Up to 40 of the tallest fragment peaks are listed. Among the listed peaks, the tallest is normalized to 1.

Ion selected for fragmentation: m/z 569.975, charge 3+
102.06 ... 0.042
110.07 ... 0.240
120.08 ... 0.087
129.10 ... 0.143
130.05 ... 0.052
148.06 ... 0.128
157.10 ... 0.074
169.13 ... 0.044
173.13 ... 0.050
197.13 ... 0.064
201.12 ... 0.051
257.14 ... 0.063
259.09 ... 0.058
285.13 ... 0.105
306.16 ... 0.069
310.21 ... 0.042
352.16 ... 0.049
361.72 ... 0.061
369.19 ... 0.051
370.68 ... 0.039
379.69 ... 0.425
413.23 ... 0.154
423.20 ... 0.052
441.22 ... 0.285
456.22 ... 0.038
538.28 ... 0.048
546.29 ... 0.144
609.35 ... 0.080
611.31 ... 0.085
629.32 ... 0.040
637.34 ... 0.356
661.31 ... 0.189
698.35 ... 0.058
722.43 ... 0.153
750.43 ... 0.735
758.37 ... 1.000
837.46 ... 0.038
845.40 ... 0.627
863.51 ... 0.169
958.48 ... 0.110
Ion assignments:
148.06 y1 +E
546.29 y4 +RIE
661.31 y5 +D
758.37 y6 +P
379.69 y6^2
845.40 y7 +S
423.20 y7^2
958.48 y8 +I
157.10 b2 +GV
441.22 b4 +FH
538.28 b5 +P
637.34 b6 +V
750.43 b7 +I
863.51 b8 +I
130.05 y1-18
259.09 y2-18
370.68 y6-18^2
129.10 a2
413.23 a4
609.35 a6
722.43 a7
169.13 int(PV-28)
173.13 int(IS-28)
197.13 int(PV)
201.12 int(IS)
257.14 int(FH-28)
285.13 int(FH)
310.21 int(PVI)
369.19 int(PDR)
456.22 int(SPDR)
611.31 int(PDRIE)
102.06 Imm-E
110.07 Imm-H
120.08 Imm-F
Top hit: GVFHPVIISPDRIEE
P(correct): 99%
Other candidates: none close
Modified residues: none
Formula: C78H122N20O23
Explained intensity: 95%
Protein's organism: Homo sapiens
Residues whose order the peaks leave open: G1-V2, F3-H4, R12-E14

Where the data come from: The sample comes from Homo sapiens. Sample conditions: method: Q Exactive, LC-MS/MS. The technique used to fragment the peptides was HCD.